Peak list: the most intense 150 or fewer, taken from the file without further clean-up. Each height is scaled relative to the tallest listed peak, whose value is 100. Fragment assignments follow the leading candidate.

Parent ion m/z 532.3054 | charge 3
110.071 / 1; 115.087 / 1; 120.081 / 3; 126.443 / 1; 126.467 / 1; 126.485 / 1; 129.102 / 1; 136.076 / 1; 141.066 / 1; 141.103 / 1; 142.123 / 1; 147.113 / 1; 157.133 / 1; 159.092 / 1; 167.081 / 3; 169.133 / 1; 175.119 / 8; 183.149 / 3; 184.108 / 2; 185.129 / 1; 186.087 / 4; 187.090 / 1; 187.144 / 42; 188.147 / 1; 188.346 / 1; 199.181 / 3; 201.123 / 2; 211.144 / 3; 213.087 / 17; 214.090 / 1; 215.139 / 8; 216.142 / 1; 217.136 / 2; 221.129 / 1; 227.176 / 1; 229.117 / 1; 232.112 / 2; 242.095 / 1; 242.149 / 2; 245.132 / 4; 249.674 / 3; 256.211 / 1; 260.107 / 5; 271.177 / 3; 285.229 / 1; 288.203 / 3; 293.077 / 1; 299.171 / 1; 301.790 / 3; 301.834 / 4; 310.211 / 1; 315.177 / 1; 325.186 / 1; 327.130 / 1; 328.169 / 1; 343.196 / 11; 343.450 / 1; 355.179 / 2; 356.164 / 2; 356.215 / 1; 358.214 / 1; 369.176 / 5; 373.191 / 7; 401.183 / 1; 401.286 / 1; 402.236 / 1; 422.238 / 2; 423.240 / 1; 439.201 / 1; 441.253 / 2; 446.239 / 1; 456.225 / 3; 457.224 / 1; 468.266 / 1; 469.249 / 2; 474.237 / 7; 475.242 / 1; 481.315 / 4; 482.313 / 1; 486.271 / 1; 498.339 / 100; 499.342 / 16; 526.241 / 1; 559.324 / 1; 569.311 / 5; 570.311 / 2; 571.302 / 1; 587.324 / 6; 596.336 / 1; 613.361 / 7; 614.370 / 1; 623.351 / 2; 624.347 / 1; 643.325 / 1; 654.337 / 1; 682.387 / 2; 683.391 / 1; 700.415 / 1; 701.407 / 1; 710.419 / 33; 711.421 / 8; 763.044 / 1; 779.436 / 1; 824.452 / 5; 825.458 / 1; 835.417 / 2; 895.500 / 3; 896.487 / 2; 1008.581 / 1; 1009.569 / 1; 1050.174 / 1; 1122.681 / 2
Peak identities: 157.133 int. LA-CO, 175.119 y1, 183.149 int. PI-CO, 185.129 int. LA, 186.087 int. AN, 187.090 int. AN 13C, 187.144 a2, 188.147 a2 13C, 199.181 int. LL-CO, 211.144 int. PI, 213.087 int. PD, 214.090 int. PD 13C, 215.139 b2, 216.142 b2 13C, 217.136 int. ML-CO, 227.176 int. LL, 232.112 int. QM-CO, 242.149 int. IQ, 245.132 int. ML, 249.674 y4^2, 260.107 int. QM, 271.177 y2-NH3, 288.203 y2, 299.171 int. LAN, 325.186 b3-H2O, 327.130 int. NPD, 343.196 b3, 358.214 int. MLL, 373.191 int. IQM, 401.286 y3, 446.239 a4, 456.225 b4-H2O, 457.224 b4-H2O 13C, 474.237 b4, 475.242 b4 13C, 481.315 y4-NH3, 486.271 int. IQML, 498.339 y4, 499.342 y4 13C, 559.324 a5, 569.311 b5-H2O, 570.311 b5-H2O 13C, 587.324 b5, 596.336 y5-NH3, 613.361 y5, 614.370 y5 13C, 682.387 b6-H2O, 683.391 b6-H2O 13C, 710.419 y6, 711.421 y6 13C, 824.452 y7, 825.458 y7 13C, 895.500 y8, 1008.581 y9
Interpretation: TIQMLLANPDPILR [very high, 99%]
Mods: none
Formula: C71H123N19O20S
Theoretical neutral mass: 1593.8912 Da
Mass error: +2.0 ppm
Intensity explained: 83%
Bond coverage: 12 of 13
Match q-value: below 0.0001
Protein: 26S proteasome regulatory subunit RPN2 (SMACR_08623, A0A8S8ZDR2)
Observed mass: 1593.894 Da
Residues whose order the peaks leave open: T1-I2

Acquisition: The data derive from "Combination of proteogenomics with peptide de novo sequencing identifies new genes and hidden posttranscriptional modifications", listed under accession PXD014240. The material is from Sordaria macrospora. Sample conditions: strain: R19027 (wild type); genotype: wild type; genome: PRJNA391581; material: mycelium; time: 7 days; medium: BMM liquid medium; method: trypsin digestion, pH 8. Proteins were proteolysed with trypsin.